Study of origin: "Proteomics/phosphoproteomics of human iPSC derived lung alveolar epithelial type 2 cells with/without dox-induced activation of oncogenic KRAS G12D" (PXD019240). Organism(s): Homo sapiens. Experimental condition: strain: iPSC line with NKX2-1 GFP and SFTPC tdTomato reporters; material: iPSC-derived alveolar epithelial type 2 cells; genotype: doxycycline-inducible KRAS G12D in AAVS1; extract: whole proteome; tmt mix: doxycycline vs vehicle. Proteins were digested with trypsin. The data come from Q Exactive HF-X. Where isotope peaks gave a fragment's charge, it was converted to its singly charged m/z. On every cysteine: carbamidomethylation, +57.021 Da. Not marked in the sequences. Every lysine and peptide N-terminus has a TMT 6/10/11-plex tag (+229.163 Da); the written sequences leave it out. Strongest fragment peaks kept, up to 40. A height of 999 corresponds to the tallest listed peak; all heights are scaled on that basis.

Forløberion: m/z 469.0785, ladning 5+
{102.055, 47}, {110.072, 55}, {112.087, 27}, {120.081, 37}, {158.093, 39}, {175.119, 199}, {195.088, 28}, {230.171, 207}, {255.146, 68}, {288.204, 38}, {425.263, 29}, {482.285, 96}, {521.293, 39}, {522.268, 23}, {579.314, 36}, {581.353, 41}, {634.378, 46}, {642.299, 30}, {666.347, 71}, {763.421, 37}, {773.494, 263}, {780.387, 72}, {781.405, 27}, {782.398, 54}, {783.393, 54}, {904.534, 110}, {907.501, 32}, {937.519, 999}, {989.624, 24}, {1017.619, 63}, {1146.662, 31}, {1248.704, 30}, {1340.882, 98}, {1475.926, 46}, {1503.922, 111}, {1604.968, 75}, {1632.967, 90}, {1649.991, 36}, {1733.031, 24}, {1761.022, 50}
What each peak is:
imm E: 102.06
imm H: 110.07
imm R-NH3: 112.09
y(1)-NH3: 158.09
y(1): 175.12
intact tag: 230.17
y(2): 288.20
y(3): 425.26
y(4): 482.29
y(5): 581.35
b(3): 773.49
b(4): 904.53
a(5): 989.62
b(5): 1017.62
b(6): 1146.66
a(7): 1475.93
b(7): 1503.92
a(8): 1604.97
b(8): 1632.97
a(9): 1733.03
b(9): 1761.02
Rank 1: KADMLEKEQVGHIR (99%)
Mods: only the fixed ones
Theoretical neutral mass: 2340.3556 Da
Precursor mass error: +0.2 ppm
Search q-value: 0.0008
Source protein: Serine/threonine-protein kinase 38 (STK38, Q15208)
Observed mass: 2340.356 Da